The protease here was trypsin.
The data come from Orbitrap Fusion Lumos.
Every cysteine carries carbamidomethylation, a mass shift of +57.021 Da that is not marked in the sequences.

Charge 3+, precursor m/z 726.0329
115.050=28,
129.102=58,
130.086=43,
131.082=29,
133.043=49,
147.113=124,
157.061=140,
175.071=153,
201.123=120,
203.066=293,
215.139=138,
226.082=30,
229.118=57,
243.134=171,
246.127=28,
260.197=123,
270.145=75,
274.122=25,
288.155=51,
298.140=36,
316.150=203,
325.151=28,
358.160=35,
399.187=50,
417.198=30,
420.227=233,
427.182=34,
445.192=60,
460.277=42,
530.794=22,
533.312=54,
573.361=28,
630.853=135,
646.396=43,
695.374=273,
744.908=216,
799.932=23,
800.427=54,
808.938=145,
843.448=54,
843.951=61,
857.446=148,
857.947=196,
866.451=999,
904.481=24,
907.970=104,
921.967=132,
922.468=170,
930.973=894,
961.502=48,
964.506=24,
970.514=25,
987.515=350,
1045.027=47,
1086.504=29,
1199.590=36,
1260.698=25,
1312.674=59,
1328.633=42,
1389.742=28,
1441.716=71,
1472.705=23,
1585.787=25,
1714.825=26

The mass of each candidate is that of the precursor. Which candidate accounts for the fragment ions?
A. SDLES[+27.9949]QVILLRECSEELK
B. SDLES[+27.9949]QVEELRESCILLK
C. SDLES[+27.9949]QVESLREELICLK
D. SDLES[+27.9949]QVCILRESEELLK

Option C.

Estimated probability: 0.90
Ions assigned: 129.102 -> y1-H2O, 130.086 -> y1-NH3, 133.043 -> imm(C(cam)), 147.113 -> y1, 175.071 -> a2, 201.123 -> int SL, 203.066 -> b2, 215.139 -> int LE-CO, 229.118 -> int DL, 243.134 -> int LE, 246.127 -> int IC-CO, 260.197 -> y2, 274.122 -> int IC, 288.155 -> a3, 298.140 -> b3-H2O, 316.150 -> b3, 358.160 -> int DLE, 417.198 -> a4, 420.227 -> y3, 427.182 -> b4-H2O, 445.192 -> b4, 530.794 -> y8^2, 533.312 -> y4, 630.853 -> y10^2, 646.396 -> y5, 695.374 -> y11^2, 744.908 -> y12^2, 799.932 -> y13-H2O^2, 800.427 -> y13-NH3^2, 808.938 -> y13^2, 857.446 -> y14-H2O^2, 857.947 -> y14-H2O^2 isotope, 866.451 -> y14^2, 904.481 -> y7, 921.967 -> y15-H2O^2, 922.468 -> y15-H2O^2 isotope, 930.973 -> y15^2, 987.515 -> y16^2, 1045.027 -> y17^2, 1260.698 -> y10, 1389.742 -> y11